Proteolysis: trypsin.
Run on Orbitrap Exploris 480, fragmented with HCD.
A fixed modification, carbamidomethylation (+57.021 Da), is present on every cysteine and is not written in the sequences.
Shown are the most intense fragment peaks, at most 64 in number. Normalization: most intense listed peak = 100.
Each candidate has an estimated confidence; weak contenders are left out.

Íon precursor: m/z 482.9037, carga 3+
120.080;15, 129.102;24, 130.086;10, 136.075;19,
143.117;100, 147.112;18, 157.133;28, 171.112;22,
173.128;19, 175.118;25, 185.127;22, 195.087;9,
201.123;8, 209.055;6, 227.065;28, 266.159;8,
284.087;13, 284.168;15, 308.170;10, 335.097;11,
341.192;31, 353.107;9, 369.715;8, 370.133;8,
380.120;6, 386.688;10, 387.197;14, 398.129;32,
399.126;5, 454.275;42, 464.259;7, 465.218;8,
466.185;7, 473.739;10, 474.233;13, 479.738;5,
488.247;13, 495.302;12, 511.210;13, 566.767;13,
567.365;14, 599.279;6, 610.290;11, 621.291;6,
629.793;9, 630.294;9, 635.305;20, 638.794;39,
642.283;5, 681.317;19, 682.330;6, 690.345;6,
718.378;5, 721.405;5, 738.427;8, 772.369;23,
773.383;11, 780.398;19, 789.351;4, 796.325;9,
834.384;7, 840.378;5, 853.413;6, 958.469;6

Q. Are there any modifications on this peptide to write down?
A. The answer is no.

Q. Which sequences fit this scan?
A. AVGSSSSVHFTPDR
Conf.: confident, 99%

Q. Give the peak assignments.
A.
- 143.117: a2
- 638.794: y12(2+)
- 175.118: y1
- 772.369: y6
- 171.112: b2
- 635.305: y5
- 120.080: immonium F
- 387.197: y3
- 488.247: y4
- 566.767: y10(2+)
- 610.290: y11(2+)
- 386.688: y6(2+)
- 630.294: y12-H2O(2+) iso1
- 629.793: y12-H2O(2+)
- 958.469: y8
- 479.738: y8(2+)

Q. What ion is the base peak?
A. The ion observed at m/z 143.117 is a2. It represents the first 2 residues (AV), charge 1+, minus CO.

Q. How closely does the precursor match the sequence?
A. Compared with the calculated m/z (482.9039), the error amounts to -0.4 ppm.

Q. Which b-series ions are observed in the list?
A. b2.

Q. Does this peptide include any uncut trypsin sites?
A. No.